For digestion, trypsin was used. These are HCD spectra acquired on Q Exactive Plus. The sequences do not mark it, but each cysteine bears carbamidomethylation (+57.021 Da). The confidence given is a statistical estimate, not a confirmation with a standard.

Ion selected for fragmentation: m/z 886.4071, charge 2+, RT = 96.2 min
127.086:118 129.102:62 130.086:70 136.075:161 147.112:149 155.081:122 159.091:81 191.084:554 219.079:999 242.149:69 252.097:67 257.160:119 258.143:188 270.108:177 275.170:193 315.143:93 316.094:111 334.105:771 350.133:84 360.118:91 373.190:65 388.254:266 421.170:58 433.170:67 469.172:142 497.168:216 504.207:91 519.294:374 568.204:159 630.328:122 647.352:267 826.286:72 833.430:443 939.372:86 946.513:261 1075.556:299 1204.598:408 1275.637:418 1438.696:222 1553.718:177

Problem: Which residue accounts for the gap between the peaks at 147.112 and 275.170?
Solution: That is a gap of 128.058, so it matches glutamine (Q) (residue mass 128.059).

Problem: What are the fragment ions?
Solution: 147.112 is y1 +K, 275.170 is y2 +Q, 388.254 is y3 +L, 519.294 is y4 +M, 647.352 is y5 +Q, 833.430 is y6 +W, 946.513 is y7 +L, 1075.556 is y8 +E, 1204.598 is y9 +E, 1275.637 is y10 +A, 1438.696 is y11 +Y, 1553.718 is y12 +D, 219.079 is b2 +M(ox)A, 334.105 is b3 +D, 497.168 is b4 +Y, 568.204 is b5 +A, 826.286 is b7 +EE, 939.372 is b8 +L, 129.102 is y1-H2O, 130.086 is y1-NH3, 257.160 is y2-H2O, 258.143 is y2-NH3, 630.328 is y5-NH3, 155.081 is b2-CH4SO, 270.108 is b3-CH4SO, 316.094 is b3-H2O, 433.170 is b4-CH4SO, 504.207 is b5-CH4SO, 191.084 is a2, 469.172 is a4, 242.149 is internal LQ, 315.143 is internal WQ, 350.133 is internal ADY, 373.190 is internal QML, 421.170 is internal ADYA, 136.075 is Y immonium, 159.091 is W immonium

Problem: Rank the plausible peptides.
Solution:
1) M(ox)ADYAEELWQMLQK 99%

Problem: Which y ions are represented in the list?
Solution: y1, y2, y3, y4, y5, y6, y7, y8, y9, y10, y11 and y12.

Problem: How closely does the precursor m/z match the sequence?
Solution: The error is +2.2 ppm, given a calculated m/z of 886.4051.